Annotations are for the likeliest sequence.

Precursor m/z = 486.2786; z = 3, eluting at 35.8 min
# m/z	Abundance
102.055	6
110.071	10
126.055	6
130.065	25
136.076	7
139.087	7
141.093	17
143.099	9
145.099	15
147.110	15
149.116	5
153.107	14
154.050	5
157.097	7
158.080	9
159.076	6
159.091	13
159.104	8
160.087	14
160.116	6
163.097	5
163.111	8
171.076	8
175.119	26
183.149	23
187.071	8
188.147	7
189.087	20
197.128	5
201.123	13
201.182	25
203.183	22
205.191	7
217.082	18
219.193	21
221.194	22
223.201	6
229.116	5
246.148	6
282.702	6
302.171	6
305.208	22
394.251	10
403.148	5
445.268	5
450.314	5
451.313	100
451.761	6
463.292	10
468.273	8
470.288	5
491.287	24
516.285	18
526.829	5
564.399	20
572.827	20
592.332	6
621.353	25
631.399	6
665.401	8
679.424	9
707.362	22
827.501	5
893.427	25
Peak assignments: {"immonium W": 159.09, "y2++": 282.70, "tag ion": 305.21, "y1": 451.31, "a1": 463.29, "b1": 491.29, "y2": 564.40, "b2": 592.33, "y3": 679.42, "b3": 707.36, "b5": 893.43}
Proposed peptide: (itraq8)-WTDADLK(itraq8)
Match confidence: 98%
Mods: an iTRAQ 8-plex tag on the N-terminus and an iTRAQ 8-plex tag on K7
Chemical formula: C52[13C]14H105N15[15N]2O19
Precursor mass error: -3.0 ppm
Matched intensity: 31%
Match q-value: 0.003
Residues whose order the peaks leave open: none

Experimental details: Organism: Penaeus vannamei. Experimental condition: material: hepatopancreas; treatment: white spot syndrome virus infection; time: 12 h post infection. Peptides were produced with trypsin as the protease. Spectrometer: Q Exactive HF.